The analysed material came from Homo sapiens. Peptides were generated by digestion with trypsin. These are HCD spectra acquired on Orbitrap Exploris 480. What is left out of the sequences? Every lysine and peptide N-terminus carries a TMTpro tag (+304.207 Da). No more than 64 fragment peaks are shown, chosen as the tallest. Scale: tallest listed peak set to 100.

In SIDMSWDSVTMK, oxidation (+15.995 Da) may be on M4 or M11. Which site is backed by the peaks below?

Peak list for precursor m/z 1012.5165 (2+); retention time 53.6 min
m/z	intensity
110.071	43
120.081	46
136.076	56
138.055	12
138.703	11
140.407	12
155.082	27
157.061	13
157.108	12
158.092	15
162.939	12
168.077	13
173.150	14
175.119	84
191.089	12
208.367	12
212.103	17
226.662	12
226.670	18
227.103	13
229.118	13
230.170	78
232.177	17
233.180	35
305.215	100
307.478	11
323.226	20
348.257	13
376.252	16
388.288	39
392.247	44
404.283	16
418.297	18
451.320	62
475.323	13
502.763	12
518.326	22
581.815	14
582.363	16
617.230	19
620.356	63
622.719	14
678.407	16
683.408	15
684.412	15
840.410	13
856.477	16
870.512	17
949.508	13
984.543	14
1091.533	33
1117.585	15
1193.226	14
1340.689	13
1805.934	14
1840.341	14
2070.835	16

Answer: M4 (SIDM(+15.99)SWDSVTMK). Putting the modification on M4 matches y2 at 582.363, y3 at 683.408 and y6 at 984.543; putting it on M11 does not.

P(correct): 99%
Fragment annotation:
whole tag	305.215
b1	392.247
y1	451.320
y2	582.363
b3	620.356
y3	683.408
y6	984.543
b7-CH4SO	1091.533
y9-CH4SO	1340.689